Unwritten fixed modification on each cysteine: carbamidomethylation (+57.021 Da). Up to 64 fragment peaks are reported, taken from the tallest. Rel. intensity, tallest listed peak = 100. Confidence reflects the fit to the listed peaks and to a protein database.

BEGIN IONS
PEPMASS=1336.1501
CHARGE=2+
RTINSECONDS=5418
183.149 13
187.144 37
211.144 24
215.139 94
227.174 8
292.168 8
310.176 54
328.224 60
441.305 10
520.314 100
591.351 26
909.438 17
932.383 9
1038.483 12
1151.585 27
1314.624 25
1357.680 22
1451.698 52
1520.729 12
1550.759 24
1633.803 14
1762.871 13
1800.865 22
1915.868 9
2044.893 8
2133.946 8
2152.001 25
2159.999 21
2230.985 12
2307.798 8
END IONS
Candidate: TLIIADEDSYVHYIEGCTAPIYK (99%)
Mods: only the fixed ones | Elemental formula: C121H183N27O39S | Calculated mass: 2670.2887 Da | Backbone bonds with an ion: 16 of 22 | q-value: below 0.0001
Annotation: 183.149 [int PI-CO], 187.144 [a2], 211.144 [int PI], 215.139 [b2], 227.174 [int LI], 292.168 [y2-H2O], 310.176 [y2], 328.224 [b3], 441.305 [b4], 520.314 [y4], 591.351 [y5], 909.438 [y8], 1038.483 [y9], 1151.585 [y10], 1314.624 [y11], 1357.680 [b12], 1451.698 [y12], 1520.729 [b13], 1550.759 [y13], 1633.803 [b14], 1762.871 [b15], 1800.865 [y15], 1915.868 [y16], 2044.893 [y17], 2133.946 [b19-H2O], 2152.001 [b19], 2159.999 [y18], 2230.985 [y19]

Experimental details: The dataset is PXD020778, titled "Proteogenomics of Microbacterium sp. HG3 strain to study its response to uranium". The sample originates from Microbacterium sp. Sample details: strain: HG3. Digestion: trypsin. MS/MS acquired on Q Exactive HF.